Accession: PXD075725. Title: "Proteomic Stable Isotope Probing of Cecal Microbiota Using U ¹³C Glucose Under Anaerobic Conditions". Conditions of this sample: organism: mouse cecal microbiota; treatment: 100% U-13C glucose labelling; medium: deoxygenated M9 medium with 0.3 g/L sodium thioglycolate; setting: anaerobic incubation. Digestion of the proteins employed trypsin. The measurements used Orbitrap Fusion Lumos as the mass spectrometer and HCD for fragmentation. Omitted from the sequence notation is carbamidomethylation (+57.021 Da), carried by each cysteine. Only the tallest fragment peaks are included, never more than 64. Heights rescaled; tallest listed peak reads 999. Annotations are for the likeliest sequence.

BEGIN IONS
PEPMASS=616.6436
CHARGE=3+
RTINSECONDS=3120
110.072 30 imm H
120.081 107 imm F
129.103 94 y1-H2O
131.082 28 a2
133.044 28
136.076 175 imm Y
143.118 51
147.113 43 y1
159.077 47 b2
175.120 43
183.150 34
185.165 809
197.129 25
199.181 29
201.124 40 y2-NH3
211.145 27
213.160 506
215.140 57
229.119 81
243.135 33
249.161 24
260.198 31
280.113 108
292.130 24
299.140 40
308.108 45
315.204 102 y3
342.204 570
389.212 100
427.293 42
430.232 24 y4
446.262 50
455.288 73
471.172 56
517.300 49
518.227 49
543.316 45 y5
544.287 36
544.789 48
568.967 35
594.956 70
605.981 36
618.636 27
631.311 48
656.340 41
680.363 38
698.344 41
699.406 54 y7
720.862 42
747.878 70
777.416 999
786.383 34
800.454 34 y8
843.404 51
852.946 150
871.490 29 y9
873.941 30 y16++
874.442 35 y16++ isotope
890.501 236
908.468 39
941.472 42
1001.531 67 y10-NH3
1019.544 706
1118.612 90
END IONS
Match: TGEYEHLFATGVIDPAK, very likely
Neutral mass: 1846.909 Da
Residues whose order the peaks leave open: E3-F8, G11-V12, P15-A16
Further peaks fit a co-eluting peptide: IVELPYAGELK/2 at m/z 616.35, with b2 213.160, y2 260.198, b3 342.204, y4 446.262, b4 455.288, y5 517.300, y6 680.363, y7 777.416, y8 890.501, y9 1019.544, y10 1118.612